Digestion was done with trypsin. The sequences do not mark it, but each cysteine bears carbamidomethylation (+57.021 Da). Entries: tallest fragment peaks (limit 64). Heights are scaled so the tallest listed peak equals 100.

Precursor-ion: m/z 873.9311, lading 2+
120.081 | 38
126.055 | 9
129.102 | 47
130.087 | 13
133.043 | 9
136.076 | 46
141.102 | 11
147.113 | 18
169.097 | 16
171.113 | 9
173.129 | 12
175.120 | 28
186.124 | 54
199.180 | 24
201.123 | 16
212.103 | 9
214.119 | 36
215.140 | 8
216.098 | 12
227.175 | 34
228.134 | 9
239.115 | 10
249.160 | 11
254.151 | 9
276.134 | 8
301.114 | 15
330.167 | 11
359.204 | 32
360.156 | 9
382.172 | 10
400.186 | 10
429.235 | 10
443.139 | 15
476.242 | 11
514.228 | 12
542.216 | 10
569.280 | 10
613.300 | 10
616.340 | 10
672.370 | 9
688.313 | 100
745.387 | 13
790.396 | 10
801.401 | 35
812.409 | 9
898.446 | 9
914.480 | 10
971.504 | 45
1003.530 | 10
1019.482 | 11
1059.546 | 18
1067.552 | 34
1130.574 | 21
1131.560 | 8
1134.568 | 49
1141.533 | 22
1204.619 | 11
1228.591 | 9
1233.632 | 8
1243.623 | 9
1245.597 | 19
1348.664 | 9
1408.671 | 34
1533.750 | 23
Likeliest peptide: NVGGADVYGLLPDDDVK 99%
Calculated mass: 1745.8472 Da
Residues the ladder does not order: N1-V2, G3-A5, P12-D13, D14-V16
Interpreted peaks: 147.113 -> y1 +K, 476.242 -> y4 +DDV, 688.313 -> y6 +PD, 801.401 -> y7 +L, 914.480 -> y8 +L, 971.504 -> y9 +G, 1134.568 -> y10 +Y, 1233.632 -> y11 +V, 1348.664 -> y12 +D, 1533.750 -> y15 +GGA, 214.119 -> b2 +NV, 514.228 -> b6, 613.300 -> b7 +V, 1059.546 -> b11, 129.102 -> y1-H2O, 130.087 -> y1-NH3, 382.172 -> b5-NH3, 186.124 -> a2, 171.113 -> internal-GL, 301.114 -> internal-GGAD, 443.139 -> internal-PDDD, 136.076 -> immonium Y
Looks chimeric with: LLIYDASNLETGVPSR [z=2] - 175.120 -> y1, 227.175 -> b2, 359.204 -> y3, 616.340 -> y6, 745.387 -> y7, 1130.574 -> y11, 1408.671 -> y13